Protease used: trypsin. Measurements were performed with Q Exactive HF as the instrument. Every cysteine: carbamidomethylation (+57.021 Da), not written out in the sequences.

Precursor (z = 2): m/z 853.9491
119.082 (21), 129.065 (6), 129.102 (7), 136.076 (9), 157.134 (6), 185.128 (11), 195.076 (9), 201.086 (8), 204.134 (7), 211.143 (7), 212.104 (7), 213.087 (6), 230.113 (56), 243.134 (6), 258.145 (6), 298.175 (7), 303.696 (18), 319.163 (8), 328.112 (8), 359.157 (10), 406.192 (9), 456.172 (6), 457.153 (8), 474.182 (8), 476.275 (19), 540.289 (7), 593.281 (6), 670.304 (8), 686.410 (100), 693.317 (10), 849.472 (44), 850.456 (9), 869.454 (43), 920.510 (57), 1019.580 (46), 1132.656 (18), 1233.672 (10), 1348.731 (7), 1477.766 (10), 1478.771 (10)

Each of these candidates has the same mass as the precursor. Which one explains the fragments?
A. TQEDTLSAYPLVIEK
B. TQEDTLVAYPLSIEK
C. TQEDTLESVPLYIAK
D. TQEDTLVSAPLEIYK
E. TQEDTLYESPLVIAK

B fits best. Matched b and y fragment ions: 7 for A, 11 for B, 7 for C, 8 for D and 7 for E.

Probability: 0.99
Fragment assignments: 476.275 [y(4)], 686.410 [y(6)], 849.472 [y(7)], 920.510 [y(8)], 1019.580 [y(9)], 1132.656 [y(10)], 1348.731 [y(12)], 1477.766 [y(13)], 230.113 [b(2)], 359.157 [b(3)], 474.182 [b(4)], 129.102 [y(1)-18], 258.145 [y(2)-18], 212.104 [b(2)-18], 213.087 [b(2)-17], 456.172 [b(4)-18], 457.153 [b(4)-17], 670.304 [b(6)-18], 211.143 [internal-PL], 243.134 [internal-IE], 298.175 [internal-PLS], 136.076 [imm(Y)], 1478.771 [y(13) isotope]